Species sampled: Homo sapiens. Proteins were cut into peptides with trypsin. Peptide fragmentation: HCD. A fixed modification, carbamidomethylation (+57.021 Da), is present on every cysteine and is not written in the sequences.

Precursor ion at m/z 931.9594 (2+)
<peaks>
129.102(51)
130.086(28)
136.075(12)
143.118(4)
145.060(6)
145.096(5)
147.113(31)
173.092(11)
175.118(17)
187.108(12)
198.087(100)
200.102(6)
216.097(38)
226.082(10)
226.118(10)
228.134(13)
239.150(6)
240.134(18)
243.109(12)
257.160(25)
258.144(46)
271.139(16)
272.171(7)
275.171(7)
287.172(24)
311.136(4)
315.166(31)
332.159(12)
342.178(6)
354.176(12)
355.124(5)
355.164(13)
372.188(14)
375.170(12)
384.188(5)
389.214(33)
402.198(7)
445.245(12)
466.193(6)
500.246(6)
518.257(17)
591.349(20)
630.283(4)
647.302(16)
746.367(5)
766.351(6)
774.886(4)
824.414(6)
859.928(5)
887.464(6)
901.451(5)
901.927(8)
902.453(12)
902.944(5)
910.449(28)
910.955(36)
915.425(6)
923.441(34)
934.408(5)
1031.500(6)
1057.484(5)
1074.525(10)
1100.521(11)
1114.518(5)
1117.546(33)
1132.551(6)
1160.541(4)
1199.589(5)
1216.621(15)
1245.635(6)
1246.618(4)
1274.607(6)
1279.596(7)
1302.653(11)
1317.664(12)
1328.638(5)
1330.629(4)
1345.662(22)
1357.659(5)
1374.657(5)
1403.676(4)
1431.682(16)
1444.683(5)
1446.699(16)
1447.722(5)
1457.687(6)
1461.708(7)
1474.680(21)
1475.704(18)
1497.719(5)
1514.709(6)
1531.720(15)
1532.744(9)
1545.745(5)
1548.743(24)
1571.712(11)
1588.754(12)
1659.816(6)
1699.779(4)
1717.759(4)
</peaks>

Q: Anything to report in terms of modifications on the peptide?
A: Yes, the following: carbamylation on the N-terminus.

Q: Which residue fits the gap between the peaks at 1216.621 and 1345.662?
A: The gap comes to 129.041. The residue that fits is glutamate (E), residue mass 129.043.

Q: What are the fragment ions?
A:
147.11	y1 +K
275.17	y2 +Q
389.21	y3 +N
518.26	y4 +E
647.30	y5 +E
746.37	y6 +V
1132.55	y9 +RTE
1245.64	y10 +L
1461.71	y12 +SE
1548.74	y13 +S
774.89	y13^2
824.41	y14^2 +V
859.93	y15^2 +A
145.06	b1 +[Carbamyl]-T
216.10	b2 +A
315.17	b3 +V
402.20	b4 +S
887.46	b8
1117.55	b10 +TE
1216.62	b11 +V
1345.66	b12 +E
1474.68	b13 +E
1588.75	b14 +N
129.10	y1-H2O
130.09	y1-NH3
257.16	y2-H2O
258.14	y2-NH3
372.19	y3-NH3
500.25	y4-H2O
630.28	y5-NH3
1357.66	y11-NH3
1444.68	y12-NH3
1531.72	y13-NH3
198.09	b2-H2O
384.19	b4-H2O
1100.52	b10-NH3
1199.59	b11-NH3
1328.64	b12-NH3
1457.69	b13-NH3
1571.71	b14-NH3
1699.78	b15-NH3
287.17	a3
1317.66	a12
1446.70	a13
923.44	precursor-NH3^2
187.11	internal VS
243.11	internal NQ

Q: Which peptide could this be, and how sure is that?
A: [Carbamyl]-TAVSSELRTEVEENQK
Reliability: 0.99

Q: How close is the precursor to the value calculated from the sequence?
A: Computed m/z 931.9582, giving +1.3 ppm error.

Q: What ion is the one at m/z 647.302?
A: You are looking at y5 at m/z 647.302, which corresponds to the last 5 residues (EENQK), charge 1+.

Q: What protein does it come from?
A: UDP-glucose:glycoprotein glucosyltransferase 1 (UGGT1, Q9NYU2), residues 363 to 378.

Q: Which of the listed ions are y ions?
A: y1, y2, y3, y4, y5, y6, y9, y10, y12, y13, y14 and y15.